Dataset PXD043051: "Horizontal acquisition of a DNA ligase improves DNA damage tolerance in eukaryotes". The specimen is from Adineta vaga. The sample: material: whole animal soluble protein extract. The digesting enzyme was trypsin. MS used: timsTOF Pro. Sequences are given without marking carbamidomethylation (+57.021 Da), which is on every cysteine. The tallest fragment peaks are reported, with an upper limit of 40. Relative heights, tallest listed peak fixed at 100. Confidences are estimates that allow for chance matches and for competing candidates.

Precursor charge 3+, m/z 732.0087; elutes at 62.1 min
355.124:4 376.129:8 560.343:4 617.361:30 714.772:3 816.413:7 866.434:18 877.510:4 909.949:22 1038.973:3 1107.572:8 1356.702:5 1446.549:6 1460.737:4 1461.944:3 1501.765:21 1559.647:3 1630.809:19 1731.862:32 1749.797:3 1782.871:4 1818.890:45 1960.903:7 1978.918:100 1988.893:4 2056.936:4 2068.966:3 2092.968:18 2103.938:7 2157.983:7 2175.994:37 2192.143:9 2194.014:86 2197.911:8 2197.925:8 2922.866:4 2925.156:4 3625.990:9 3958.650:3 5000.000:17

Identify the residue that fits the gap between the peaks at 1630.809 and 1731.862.
The two peaks differ by 101.053; this matches threonine (T), residue mass 101.048.

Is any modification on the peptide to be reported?
Nope.

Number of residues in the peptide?
The peptide is 20 residues long.

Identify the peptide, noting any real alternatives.
* TNCSTEGSHIDDFLGSVNLK: 0.99

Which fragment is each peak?
m/z 560.343: y5
m/z 617.361: y6
m/z 877.510: y8
m/z 1107.572: y10
m/z 1501.765: y14
m/z 1630.809: y15
m/z 1731.862: y16
m/z 866.434: y16++
m/z 1818.890: y17
m/z 909.949: y17++
m/z 1978.918: y18
m/z 2092.968: y19
m/z 376.129: b3
m/z 1960.903: y18-H2O
m/z 1446.549: b13-H2O
m/z 1559.647: b14-H2O
m/z 2194.014: precursor

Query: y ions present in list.
y5, y6, y8, y10, y14, y15, y16, y17, y18 and y19.

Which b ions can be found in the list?
b3.

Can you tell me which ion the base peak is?
m/z 1978.918 represents y18, namely the last 18 residues (CSTEGSHIDDFLGSVNLK), charge 1+.

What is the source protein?
BAI1-associated protein 3 (EDS130_LOCUS37511, A0A815YEQ4, Adineta ricciae), residues 314 to 333 (not unique: other genes encoding it, 1).